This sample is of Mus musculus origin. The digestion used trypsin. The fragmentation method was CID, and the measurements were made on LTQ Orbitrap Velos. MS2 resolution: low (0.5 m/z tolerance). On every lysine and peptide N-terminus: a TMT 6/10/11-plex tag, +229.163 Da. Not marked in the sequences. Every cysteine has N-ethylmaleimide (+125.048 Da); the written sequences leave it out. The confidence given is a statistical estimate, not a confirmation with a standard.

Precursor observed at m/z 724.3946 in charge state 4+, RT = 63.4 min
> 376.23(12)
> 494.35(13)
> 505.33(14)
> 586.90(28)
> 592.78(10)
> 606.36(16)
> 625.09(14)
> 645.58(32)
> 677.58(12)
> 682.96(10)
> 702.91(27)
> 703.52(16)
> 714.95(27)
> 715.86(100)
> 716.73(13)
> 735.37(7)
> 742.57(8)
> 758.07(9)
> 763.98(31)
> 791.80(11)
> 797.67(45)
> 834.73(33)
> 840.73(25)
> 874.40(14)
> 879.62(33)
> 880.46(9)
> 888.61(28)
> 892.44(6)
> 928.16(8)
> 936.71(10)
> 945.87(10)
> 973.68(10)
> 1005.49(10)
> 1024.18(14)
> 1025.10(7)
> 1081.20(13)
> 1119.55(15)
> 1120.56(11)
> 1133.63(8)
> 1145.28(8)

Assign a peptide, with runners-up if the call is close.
{"ACYLSINPQKDETLETEK": "confident, 99%"}

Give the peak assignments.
{"y(1)": 376.23, "y(2)": 505.33, "y(11)(3+)": 592.78, "y(3)": 606.36, "y(4)": 735.37, "b(5)-18": 874.40, "y(11)-18(2+)": 879.62, "y(11)(2+)": 888.61, "b(5)": 892.44, "y(12)-18(2+)": 936.71, "y(12)(2+)": 945.87, "b(12)(2+)": 973.68, "b(6)": 1005.49, "b(13)(2+)": 1024.18, "b(7)": 1119.55, "b(7) M+1": 1120.56, "b(15)(2+)": 1145.28}

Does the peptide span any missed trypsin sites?
The number of missed sites is 1: after K10.

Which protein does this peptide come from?
Alpha-centractin (Actr1a, P61164), residues 221 to 238.